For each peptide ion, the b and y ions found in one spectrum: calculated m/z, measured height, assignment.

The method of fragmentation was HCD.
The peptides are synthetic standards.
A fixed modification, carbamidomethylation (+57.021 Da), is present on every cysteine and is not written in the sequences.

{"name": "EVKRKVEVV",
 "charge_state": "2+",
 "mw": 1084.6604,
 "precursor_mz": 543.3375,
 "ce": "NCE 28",
 "mass_to_charge": [118.086, 217.155, 229.118, 346.197, 370.742, 435.264, 478.816, 484.798, 740.478, 869.520],
 "h": [300, 1100, 900, 300, 400, 2200, 1300, 10000, 1200, 1200],
 "assignment": ["y1", "y2", "b2", "y3", "b6++", "b7++", "y8++", "b8++", "b6", "b7"]}

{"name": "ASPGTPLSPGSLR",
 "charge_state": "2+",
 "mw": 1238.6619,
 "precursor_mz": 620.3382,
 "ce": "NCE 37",
 "mass_to_charge": [159.076, 175.119, 256.129, 413.743, 414.198, 432.257, 464.267, 529.309, 541.304, 616.341, 729.425, 826.478, 927.526, 984.547, 1081.600],
 "h": [500, 600, 2900, 1000, 100, 100, 200, 2900, 200, 3401, 1400, 10000, 500, 1500, 500],
 "assignment": ["b2", "y1", "b3", "y8++", "b5", "y4", "y9++", "y5", "y11++", "y6", "y7", "y8", "y9", "y10", "y11"]}

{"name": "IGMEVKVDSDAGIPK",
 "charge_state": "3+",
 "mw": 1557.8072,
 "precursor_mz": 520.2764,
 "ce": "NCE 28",
 "mass_to_charge": [147.113, 171.113, 244.166, 302.153, 414.271, 431.196, 485.308, 515.282, 530.264, 564.817, 600.335, 629.338, 687.367, 694.858, 723.369, 802.394, 901.463, 1029.557, 1145.551, 1202.572],
 "h": [200, 1200, 3899, 100, 200, 100, 700, 700, 100, 1200, 100, 1000, 500, 2600, 10000, 800, 800, 400, 200, 800],
 "assignment": ["y1", "b2", "y2", "b3", "y4", "b4", "y5", "y10++", "b5", "y11++", "y6", "y12++", "y7", "y13++", "y14++", "y8", "y9", "y10", "b11", "b12"]}

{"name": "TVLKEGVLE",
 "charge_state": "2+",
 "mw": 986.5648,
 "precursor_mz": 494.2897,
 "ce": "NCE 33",
 "mass_to_charge": [148.060, 201.123, 261.145, 314.207, 546.277, 628.366, 674.372, 727.435, 787.456, 840.519],
 "h": [7402, 6401, 4399, 400, 800, 1400, 2800, 3999, 10000, 700],
 "assignment": ["y1", "b2", "y2", "b3", "y5", "b6", "y6", "b7", "y7", "b8"]}

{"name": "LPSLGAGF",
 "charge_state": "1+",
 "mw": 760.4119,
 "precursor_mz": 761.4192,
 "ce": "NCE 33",
 "mass_to_charge": [166.086, 211.144, 223.108, 294.145, 298.176, 351.166, 411.260, 464.250, 468.282, 539.319, 648.335],
 "h": [2700, 10000, 6899, 1100, 7998, 5000, 600, 3799, 1300, 1400, 800],
 "assignment": ["y1", "b2", "y2", "y3", "b3", "y4", "b4", "y5", "b5", "b6", "y7"]}

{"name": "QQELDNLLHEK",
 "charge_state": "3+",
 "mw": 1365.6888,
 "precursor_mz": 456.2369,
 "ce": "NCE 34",
 "mass_to_charge": [147.113, 207.111, 257.124, 263.653, 276.155, 320.195, 386.167, 413.214, 434.730, 491.272, 526.298, 614.278, 639.382, 728.321, 753.425, 868.452, 981.536],
 "h": [1700, 1100, 700, 700, 3401, 800, 300, 10000, 1500, 1400, 7900, 300, 2800, 200, 1200, 2600, 200],
 "assignment": ["y1", "y3++", "b2", "y4++", "y2", "y5++", "b3", "y3", "y7++", "y8++", "y4", "b5", "y5", "b6", "y6", "y7", "y8"]}